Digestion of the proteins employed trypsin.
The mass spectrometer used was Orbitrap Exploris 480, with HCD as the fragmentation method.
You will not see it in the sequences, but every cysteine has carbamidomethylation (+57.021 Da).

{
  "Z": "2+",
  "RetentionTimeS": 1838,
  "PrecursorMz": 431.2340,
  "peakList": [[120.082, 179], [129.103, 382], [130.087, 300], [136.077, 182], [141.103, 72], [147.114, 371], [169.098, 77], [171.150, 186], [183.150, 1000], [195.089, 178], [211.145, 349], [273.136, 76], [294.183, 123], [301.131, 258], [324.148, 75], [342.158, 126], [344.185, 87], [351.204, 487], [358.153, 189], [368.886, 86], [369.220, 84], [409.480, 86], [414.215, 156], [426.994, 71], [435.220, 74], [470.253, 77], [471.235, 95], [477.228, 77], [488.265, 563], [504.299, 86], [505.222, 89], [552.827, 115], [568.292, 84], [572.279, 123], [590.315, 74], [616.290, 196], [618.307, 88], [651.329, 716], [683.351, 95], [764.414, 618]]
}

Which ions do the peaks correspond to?
y1 +K	147.114
y2 +F	294.183
y3 +G	351.204
y4 +H	488.265
y5 +Y	651.329
y6 +L	764.414
b2 +PL	211.145
b5 +YHG	568.292
y1-18	129.103
y1-17	130.087
y4-18	470.253
y4-17	471.235
a2	183.150
internal HG	195.089
internal YH-28	273.136
internal YH	301.131
internal HGF	342.158
internal YHG	358.153
internal LYH	414.215
internal YHGF	505.222
F immonium	120.082
Y immonium	136.077

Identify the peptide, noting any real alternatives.
PLYHGFK
P(correct): 99%
Other possibilities: none in contention

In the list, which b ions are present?
b2 and b5.